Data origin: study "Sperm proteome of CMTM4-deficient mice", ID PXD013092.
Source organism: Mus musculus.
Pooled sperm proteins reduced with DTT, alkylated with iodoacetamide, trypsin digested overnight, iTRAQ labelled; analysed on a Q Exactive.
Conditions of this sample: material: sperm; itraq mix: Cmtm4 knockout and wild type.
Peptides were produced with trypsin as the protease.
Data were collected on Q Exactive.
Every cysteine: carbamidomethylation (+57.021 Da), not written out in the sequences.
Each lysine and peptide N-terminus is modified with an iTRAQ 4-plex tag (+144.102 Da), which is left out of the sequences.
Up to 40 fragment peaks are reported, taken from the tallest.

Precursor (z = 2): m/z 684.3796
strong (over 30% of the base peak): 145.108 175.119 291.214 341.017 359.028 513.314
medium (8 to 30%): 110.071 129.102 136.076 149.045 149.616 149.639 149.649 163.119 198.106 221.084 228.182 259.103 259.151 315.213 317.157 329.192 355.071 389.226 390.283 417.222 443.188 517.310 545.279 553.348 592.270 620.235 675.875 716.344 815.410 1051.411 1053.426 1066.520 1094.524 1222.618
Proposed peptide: NSAQGNVYVK
How sure: 0.99
Not ruled out: -
Elemental formula: C54[13C]6H98N16[15N]2O18; Taxon: Mus musculus; Observed mass: 1366.745 Da
What each peak is:
  136.076 immonium Y
  145.108 intact tag
  259.151 b1
  291.214 y1
  389.226 a3
  390.283 y2
  417.222 b3
  545.279 b4
  553.348 y3
  716.344 b6
  815.410 b7